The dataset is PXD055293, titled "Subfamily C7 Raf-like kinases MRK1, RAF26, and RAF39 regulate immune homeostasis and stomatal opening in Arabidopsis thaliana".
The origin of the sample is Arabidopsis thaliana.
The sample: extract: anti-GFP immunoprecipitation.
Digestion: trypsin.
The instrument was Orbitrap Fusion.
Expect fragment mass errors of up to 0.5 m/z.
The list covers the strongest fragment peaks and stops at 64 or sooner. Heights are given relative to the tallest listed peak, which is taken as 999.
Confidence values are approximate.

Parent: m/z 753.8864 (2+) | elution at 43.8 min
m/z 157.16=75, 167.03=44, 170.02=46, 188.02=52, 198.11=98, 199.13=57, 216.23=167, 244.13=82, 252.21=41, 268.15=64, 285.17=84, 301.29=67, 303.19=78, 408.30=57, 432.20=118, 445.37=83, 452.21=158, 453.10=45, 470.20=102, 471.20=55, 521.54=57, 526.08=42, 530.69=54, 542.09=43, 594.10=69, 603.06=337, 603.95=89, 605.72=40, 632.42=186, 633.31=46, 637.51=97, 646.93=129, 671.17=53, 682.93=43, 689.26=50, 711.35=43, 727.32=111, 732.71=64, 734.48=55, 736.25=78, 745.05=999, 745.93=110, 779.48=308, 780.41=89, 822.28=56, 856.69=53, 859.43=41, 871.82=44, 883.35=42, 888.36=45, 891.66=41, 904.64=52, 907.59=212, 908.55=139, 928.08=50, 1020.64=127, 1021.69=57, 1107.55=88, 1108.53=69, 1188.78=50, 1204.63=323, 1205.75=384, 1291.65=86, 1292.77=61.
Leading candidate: QSSPSLQFSLMGPK 0.99
Modified residues: none
Chemical formula: C66H107N17O21S
Calculated monoisotopic mass: 1505.7548 Da
Bonds covered: 10 of 13
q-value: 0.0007
Observed mass: 1505.758 Da
Assigned peaks: 244.13 (y2), 301.29 (y3), 432.20 (y4), 632.42 (y6), 779.48 (y7), 907.59 (y8), 1020.64 (y9), 1107.55 (y10), 1204.63 (y11), 603.06 (y11^2), 1291.65 (y12), 216.23 (b2), 303.19 (b3), 445.37 (y8-H2O^2), 637.51 (y12-H2O^2), 198.11 (b2-H2O), 285.17 (b3-H2O), 470.20 (b5-NH3), 711.35 (b7-NH3), 1188.78 (b11-H2O), 188.02 (a2), 745.05 (prec-H2O^2), 633.31 (y6 M+1), 780.41 (y7 M+1), 908.55 (y8 M+1), 1021.69 (y9 M+1), 1108.53 (y10 M+1), 1292.77 (y12 M+1)